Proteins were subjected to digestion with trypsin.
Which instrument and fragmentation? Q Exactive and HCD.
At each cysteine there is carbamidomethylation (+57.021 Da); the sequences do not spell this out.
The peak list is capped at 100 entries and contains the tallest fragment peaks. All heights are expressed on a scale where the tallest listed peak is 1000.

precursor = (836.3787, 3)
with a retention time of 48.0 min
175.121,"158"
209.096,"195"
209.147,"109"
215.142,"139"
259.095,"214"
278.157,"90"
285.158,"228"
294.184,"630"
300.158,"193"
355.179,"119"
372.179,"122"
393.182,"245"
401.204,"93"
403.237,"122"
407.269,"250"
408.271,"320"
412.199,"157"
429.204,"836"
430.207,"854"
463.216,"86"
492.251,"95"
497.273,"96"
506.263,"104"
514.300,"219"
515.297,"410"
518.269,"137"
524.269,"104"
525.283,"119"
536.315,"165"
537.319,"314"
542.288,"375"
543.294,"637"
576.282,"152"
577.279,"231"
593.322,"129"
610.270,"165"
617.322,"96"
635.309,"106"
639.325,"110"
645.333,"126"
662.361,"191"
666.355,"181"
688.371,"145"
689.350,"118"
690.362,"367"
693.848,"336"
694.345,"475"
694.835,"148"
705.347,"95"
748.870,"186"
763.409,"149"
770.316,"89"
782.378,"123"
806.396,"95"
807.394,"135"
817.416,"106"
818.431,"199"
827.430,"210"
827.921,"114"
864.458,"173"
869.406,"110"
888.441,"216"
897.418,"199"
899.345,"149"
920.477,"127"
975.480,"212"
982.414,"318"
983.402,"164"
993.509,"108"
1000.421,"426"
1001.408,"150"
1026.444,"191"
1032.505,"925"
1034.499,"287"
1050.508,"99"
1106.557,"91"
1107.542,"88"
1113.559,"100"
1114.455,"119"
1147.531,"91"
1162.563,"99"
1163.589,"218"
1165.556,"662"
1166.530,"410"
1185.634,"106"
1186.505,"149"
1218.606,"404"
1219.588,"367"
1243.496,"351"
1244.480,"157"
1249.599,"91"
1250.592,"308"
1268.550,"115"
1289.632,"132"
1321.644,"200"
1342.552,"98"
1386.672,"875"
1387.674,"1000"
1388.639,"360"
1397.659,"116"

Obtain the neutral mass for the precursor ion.
2506.114 Da, from (m/z − 1.00728) × 3.

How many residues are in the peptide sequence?
Length: 22 residues.

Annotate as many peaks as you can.
ion	m/z
y2 +MK	278.157
y3 +D	393.182
y4 +V	492.251
y7 +GTL	763.409
y8 +T	864.458
y9 +E	993.509
y10 +G	1050.508
y11 +N[Deamidated]	1165.556
y13 +GV	1321.644
y16^2 +ETW	869.406
b5	610.270
b7 +CE	899.345
b10 +TWG	1243.496
b11 +V	1342.552
y6-H2O	688.371
y6-NH3	689.350
y9-H2O	975.480
y10-H2O	1032.505
y11-H2O	1147.531

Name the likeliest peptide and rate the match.
HTQENCETWGVN[Deamidated]GETGTLVDMK
P(correct): 98%

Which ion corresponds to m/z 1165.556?
m/z 1165.556 = y11; the last 11 residues (NGETGTLVDMK), charge 1+.

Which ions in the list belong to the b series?
b5, b7, b10 and b11.